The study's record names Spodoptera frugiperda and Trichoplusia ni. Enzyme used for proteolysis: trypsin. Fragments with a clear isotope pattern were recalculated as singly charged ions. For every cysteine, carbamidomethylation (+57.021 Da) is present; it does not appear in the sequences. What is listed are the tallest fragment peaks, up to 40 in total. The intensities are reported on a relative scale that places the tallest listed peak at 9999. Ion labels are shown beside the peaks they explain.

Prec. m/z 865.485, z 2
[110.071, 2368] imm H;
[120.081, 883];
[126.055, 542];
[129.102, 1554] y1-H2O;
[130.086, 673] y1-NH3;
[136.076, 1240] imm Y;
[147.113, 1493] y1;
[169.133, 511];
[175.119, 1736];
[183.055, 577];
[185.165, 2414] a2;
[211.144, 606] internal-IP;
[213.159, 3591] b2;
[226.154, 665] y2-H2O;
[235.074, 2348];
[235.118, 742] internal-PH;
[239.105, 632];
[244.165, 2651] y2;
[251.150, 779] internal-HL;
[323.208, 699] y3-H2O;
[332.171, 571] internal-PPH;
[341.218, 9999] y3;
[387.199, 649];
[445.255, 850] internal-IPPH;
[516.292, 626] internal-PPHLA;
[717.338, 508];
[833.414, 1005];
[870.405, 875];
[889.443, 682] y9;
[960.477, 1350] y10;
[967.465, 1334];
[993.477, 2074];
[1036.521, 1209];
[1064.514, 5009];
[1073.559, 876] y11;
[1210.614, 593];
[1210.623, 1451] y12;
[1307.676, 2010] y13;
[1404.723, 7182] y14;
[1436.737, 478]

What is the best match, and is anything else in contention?
LVIPPHLAYGEAGAPPK
P(correct): 99%

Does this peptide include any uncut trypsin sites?
It has none.

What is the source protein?
peptidylprolyl isomerase (LOC118278150, A0A2H1X2I0, Spodoptera frugiperda), residues 108 to 124.

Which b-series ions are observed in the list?
b2.

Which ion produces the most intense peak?
The peak at m/z 341.218 is assigned to y3, which represents the last 3 residues (PPK), charge 1+.